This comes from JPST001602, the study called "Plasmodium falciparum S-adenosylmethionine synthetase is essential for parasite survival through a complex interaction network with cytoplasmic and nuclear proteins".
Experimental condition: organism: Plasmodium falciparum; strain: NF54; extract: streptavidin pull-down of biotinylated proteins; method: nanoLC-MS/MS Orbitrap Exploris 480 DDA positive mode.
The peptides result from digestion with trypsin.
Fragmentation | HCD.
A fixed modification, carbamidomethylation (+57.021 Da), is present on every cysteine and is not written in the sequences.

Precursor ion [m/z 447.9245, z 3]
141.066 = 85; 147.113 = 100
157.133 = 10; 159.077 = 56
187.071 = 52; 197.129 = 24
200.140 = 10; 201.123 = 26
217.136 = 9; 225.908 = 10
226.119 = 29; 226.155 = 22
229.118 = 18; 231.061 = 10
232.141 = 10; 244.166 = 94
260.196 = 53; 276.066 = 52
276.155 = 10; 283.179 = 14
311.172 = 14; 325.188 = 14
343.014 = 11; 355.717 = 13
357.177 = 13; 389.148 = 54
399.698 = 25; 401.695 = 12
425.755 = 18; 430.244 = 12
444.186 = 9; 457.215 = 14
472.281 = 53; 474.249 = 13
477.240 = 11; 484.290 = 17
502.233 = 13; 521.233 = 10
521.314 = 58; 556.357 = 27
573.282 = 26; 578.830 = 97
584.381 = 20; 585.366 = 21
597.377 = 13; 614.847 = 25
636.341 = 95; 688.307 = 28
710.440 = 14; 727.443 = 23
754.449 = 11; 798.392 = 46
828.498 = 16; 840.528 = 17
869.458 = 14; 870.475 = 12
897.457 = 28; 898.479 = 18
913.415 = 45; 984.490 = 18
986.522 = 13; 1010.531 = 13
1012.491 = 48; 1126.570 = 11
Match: ICDLIQNKIPK
Certainty: 98%
Backbone bonds with an ion: 6 of 10; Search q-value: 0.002; Neutral mass: 1340.752 Da
Explained peaks: 147.113: y1; 226.155: y2-H2O; 244.166: y2; 355.717: y6-NH3++; 389.148: b3; 502.233: b4; 614.847: y10++; 727.443: y6; 840.528: y7